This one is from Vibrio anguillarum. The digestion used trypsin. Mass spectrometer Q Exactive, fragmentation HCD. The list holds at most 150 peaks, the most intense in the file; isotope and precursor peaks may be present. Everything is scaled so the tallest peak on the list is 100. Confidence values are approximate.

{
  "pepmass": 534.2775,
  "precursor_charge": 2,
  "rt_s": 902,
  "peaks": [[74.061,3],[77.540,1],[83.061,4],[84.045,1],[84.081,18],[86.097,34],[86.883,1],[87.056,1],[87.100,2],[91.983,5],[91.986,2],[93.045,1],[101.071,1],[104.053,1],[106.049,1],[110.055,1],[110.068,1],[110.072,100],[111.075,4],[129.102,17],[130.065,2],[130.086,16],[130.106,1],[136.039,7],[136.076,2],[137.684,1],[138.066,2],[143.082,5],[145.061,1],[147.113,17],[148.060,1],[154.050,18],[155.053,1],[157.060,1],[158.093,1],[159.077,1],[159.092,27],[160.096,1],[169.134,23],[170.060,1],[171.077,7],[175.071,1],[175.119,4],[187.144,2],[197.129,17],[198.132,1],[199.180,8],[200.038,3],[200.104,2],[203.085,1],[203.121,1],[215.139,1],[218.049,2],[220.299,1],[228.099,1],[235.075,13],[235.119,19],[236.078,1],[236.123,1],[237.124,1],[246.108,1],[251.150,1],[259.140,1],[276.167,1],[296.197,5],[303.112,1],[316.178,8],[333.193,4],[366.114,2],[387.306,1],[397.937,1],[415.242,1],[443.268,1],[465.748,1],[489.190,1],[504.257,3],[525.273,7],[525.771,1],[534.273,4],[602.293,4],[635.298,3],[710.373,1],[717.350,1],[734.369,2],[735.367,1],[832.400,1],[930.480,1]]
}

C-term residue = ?
K = lysine.

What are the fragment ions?
84.081 imm K-NH3
87.056 imm N
104.053 imm M
110.072 imm H
111.075 imm H isotope
129.102 y1-H2O+
130.086 y1-NH3+
130.106 y1-H2O+ isotope
147.113 y1+
159.092 imm W
160.096 imm W isotope
169.134 int(PV-CO)
197.129 int(PV)
198.132 int(PV) isotope
235.119 b2+
236.123 b2+ isotope
296.197 int(PVV)
303.112 int(MGN)
316.178 b3-H2O+
333.193 y2+
415.242 b4-H2O+
465.748 y8++
489.190 int(MGNW)
504.257 y4+
525.273 prec-H2O++
525.771 prec-H2O++ isotope
635.298 y5+
717.350 b7-H2O+
734.369 y6+
735.367 y6+ isotope
930.480 y8+

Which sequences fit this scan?
HPVVMGNWK
Confidence: secure
Other possibilities: none found

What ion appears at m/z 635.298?
The ion observed at m/z 635.298 is y5+. It represents the last 5 residues (MGNWK), charge 1+.

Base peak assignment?
The signal at m/z 110.072 corresponds to imm H, namely the immonium ion of histidine.